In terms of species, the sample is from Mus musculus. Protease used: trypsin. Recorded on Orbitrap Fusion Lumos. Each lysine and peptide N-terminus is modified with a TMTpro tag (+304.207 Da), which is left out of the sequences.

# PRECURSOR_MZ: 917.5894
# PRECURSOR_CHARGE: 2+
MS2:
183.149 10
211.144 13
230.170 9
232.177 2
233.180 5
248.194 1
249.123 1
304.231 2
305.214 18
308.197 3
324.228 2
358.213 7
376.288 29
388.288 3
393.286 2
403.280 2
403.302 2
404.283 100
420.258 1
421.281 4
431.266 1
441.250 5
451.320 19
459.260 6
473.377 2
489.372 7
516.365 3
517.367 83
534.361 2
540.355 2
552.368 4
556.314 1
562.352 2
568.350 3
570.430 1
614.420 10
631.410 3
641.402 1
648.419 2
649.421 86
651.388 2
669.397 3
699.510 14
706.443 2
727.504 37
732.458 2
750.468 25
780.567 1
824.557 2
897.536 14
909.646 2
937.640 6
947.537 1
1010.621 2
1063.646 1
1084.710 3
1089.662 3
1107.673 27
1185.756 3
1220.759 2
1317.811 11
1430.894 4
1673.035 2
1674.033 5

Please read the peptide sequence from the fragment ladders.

Since the precursor at m/z 917.5894 has charge 2+, its neutral mass is 1833.164 Da.

Stepping through the y ions from the C-terminus, beginning from water plus a proton (19.018):
y1 451.320: +432.302 = K(+304.21)
y2 552.368: +101.048 = T
y3 649.421: +97.053 = P
y4 750.468: +101.047 = T
y5 897.536: +147.068 = F
y6 1010.621: +113.085 = L/I
y7 1107.673: +97.052 = P
y8 1220.759: +113.086 = L/I
y9 1317.811: +97.052 = P
y10 1430.894: +113.083 = L/I
The whole peptide (MH+) lies 403.28 above the last y ion, matching V with the terminal +304.21

Series: b; read from: N-terminus; start: a proton (1.007):
b1 404.283: +403.276 = V with the terminal +304.21
b2 517.367: +113.084 = L/I
b3 614.420: +97.053 = P
b4 727.504: +113.084 = L/I
b5 824.557: +97.053 = P
b6 937.640: +113.083 = L/I
b7 1084.710: +147.070 = F
b8 1185.756: +101.046 = T
Taking water and the last b ion from MH+ leaves 630.40 = a gap (residues unknown)

Peptide match VLPLPIFTPTK; calc. mass 1833.162 Da. Note that the steps do not separate L from I.

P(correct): 0.99
What each peak is: int LP-CO at 183.149, int LP at 211.144, int FT at 249.123, intact tag at 305.214, int PLP at 308.197, int LPL at 324.228, int PIF at 358.213, a1+ at 376.288, b1+ at 404.283, int LPLP at 421.281, y1+ at 451.320, int PIFT at 459.260, a2+ at 489.372, b2+ at 517.367, y2-H2O+ at 534.361, y2+ at 552.368, int PIFTP at 556.314, int PLPIF at 568.350, b3+ at 614.420, y3-H2O+ at 631.410, y3+ at 649.421, int PLPIFT at 669.397, a4+ at 699.510, b4+ at 727.504, y4-H2O+ at 732.458, y4+ at 750.468, b5+ at 824.557, y5+ at 897.536, a6+ at 909.646, b6+ at 937.640, y6+ at 1010.621, b7+ at 1084.710, y7-H2O+ at 1089.662, y7+ at 1107.673, b8+ at 1185.756, y8+ at 1220.759, y9+ at 1317.811, y10+ at 1430.894